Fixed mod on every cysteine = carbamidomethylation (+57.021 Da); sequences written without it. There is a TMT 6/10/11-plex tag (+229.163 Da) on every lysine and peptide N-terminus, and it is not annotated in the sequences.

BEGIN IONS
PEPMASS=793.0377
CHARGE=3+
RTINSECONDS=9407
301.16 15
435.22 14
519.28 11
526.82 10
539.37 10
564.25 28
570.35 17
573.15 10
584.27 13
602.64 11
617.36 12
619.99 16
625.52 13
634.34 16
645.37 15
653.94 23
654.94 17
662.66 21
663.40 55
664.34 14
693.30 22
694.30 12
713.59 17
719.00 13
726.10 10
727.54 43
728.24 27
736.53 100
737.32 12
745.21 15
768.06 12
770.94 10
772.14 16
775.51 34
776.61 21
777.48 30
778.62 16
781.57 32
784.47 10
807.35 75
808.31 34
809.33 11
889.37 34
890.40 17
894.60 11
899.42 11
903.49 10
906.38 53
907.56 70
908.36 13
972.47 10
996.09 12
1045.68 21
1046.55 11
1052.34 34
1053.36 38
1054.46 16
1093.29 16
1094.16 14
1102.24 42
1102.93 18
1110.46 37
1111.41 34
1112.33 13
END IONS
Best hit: APDAW(+3.99)DYSQGFVNEEM(+15.99)IR, probability 85%; or other, probability 15%
Modified residues: oxidation to kynurenine on W5 and oxidation on M16 | Precursor mass error: +0.7 ppm | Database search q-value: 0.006 | Neutral mass: 2376.091 Da
Annotation: 301.16: b1, 435.22: y3, 564.25: y4, 584.27: b4, 619.99: y10++, 634.34: b9++, 653.94: b10-H2O++, 662.66: b10++, 663.40: y11++, 693.30: y5, 694.30: y5 iso1, 727.54: b11-H2O++, 736.53: b11++, 807.35: y6, 808.31: y6 iso1, 889.37: b6, 890.40: b6 iso1, 906.38: y7, 907.56: b14++, 1045.68: b16++, 1052.34: b7, 1053.36: y8, 1054.46: y8 iso1, 1102.24: b17++, 1110.46: y9

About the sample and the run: The sample material stems from Mus musculus. Enzyme used for proteolysis: trypsin. Tandem mass spectra were obtained on Orbitrap Fusion Lumos by means of CID fragmentation. Fragment m/z values are accurate only to about 0.5.